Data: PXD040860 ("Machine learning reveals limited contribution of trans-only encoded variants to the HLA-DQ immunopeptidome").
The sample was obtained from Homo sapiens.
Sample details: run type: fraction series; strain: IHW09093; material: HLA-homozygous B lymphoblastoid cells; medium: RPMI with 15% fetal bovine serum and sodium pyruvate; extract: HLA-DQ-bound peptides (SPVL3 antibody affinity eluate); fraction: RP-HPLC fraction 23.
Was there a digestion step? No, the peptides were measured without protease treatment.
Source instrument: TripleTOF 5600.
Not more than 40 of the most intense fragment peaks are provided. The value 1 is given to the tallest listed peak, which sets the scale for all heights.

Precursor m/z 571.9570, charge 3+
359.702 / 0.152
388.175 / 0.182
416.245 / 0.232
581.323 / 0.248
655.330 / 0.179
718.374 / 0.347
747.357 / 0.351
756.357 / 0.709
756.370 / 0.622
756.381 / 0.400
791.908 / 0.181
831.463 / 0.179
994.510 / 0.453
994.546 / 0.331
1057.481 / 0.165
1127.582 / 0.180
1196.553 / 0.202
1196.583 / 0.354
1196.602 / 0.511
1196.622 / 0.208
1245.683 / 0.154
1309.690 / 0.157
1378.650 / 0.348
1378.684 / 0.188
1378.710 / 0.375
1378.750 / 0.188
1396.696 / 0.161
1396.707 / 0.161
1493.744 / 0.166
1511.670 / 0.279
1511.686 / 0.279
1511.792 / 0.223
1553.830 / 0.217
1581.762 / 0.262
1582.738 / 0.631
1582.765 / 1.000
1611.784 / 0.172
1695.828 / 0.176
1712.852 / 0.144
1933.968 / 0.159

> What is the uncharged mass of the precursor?
1712.849 Da, from (m/z − 1.00728) × 3.

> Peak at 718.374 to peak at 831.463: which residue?
The interval measures 113.089 and matches leucine or isoleucine (L/I), residue mass 113.084.

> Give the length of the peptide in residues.
15 residues in total.

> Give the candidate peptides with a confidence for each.
NPRVNHLYSDLSDAL, almost certain

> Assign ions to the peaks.
581.323 = b5 | 718.374 = b6 +H | 831.463 = b7 +L | 994.510 = b8 +Y | 1196.583 = b10 +SD | 1309.690 = b11 +L | 655.330 = b11^2+ | 1396.696 = b12 +S | 756.370 = b13^2+ +D | 1582.765 = b14 +A | 791.908 = y14-NH3^2+ | 1378.684 = b12-H2O | 747.357 = b13-H2O^2+

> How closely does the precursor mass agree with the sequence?
The m/z calculates to 571.9567, so the error is +0.6 ppm.

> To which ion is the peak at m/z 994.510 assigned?
m/z 994.510 represents b8, namely the first 8 residues (NPRVNHLY), charge 1+.

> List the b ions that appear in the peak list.
b5, b6, b7, b8, b10, b11, b12, b13 and b14.

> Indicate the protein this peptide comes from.
Plastin-2 (LCP1, P13796), residues 410 to 424.